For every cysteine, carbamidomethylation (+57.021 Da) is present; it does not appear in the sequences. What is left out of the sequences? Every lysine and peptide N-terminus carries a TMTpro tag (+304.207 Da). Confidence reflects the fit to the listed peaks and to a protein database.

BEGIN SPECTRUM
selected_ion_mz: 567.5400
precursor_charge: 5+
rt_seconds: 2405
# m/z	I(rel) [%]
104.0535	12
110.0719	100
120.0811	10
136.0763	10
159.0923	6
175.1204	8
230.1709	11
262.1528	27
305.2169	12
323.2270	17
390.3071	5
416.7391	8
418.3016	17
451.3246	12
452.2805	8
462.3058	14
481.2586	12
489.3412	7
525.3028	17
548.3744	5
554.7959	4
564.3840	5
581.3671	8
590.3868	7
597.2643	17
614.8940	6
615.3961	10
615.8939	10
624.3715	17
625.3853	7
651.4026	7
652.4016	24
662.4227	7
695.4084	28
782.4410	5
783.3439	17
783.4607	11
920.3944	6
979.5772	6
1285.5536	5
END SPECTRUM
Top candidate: GYVAHEFILDTRPFKK
P(correct): 99%
Formula: C115[13C]21H212N26[15N]6O32 | Calculated mass: 2832.6472 Da | Mass error: +5.8 ppm | Protein match: Glycine dehydrogenase (decarboxylating), mitochondrial (Gldc, Q91W43) | Protein positions: 862-877 | Measured neutral mass: 2832.664 Da
Assignments: 110.0719: immonium H, 695.4084: b4, 624.3715: b3, 525.3028: b2, 462.3058: y6³⁺, 305.2169: intact tag, 481.2586: b6²⁺, 451.3246: y1, 120.0811: immonium F, 136.0763: immonium Y, 416.7391: b5²⁺, 564.3840: y4²⁺, 554.7959: b7²⁺
Probably co-isolated: IYAMHWGYDSR (3+, m/z 568.29): 175.1204: y1, 262.1528: y2, 581.3671: b2, 597.2643: y5, 652.4016: b3, 783.3439: y6, 1285.5536: y10

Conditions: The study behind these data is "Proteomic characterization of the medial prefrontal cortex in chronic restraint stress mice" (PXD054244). The origin of the sample is Mus musculus. The sample: material: medial prefrontal cortex. Proteins were proteolysed with trypsin. Acquisition was done on Orbitrap Fusion Lumos.